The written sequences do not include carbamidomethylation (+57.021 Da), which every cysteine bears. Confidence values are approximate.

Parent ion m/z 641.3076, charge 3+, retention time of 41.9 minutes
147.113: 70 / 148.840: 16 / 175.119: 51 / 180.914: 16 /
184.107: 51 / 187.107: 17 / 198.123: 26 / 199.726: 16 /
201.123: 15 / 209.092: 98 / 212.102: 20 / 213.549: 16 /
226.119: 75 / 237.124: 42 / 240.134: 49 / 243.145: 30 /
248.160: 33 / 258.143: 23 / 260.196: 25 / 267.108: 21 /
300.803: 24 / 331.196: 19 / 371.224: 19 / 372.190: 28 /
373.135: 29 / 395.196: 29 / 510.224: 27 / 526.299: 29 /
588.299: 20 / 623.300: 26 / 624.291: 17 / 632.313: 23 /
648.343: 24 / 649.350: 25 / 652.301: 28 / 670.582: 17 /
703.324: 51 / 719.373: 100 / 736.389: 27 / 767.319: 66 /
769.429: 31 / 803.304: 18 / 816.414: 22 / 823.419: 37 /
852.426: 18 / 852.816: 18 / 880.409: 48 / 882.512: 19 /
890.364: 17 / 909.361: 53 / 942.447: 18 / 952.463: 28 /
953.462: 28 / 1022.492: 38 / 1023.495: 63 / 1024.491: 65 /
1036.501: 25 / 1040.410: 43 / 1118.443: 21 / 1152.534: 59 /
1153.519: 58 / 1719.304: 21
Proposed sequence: TYDRDNSGMIDKHELK
Estimated probability: 90%
Mods: none; Calculated mass: 1920.9000 Da; Precursor mass error: +0.5 ppm; Order not fixed by the main ion series: T1-G8, D11-K12, H13-E14
Fragment annotation:
y1 147.113
y2 260.196
y4 526.299
y6 769.429
y7 882.512
b8 909.361
b9 1040.410
y3-H2O 371.224
a2 237.124
Looks chimeric with: NKEDQYEHLDAADM(ox)TK (3+, m/z 641.95): b2 243.145, y2 248.160, b3 372.190, y3 395.196, y4 510.224, y6 652.301, y7 767.319, y8 880.409

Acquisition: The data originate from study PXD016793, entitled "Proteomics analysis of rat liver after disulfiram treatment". The sample was taken from Rattus norvegicus. The sample: strain: Sprague-Dawley; material: liver; treatment: disulfiram; dose: 100 mg/kg body weight; medium: standard diet; time: 12 weeks. Peptides were produced with trypsin as the protease. Tandem mass spectra were obtained on Q Exactive by means of HCD fragmentation.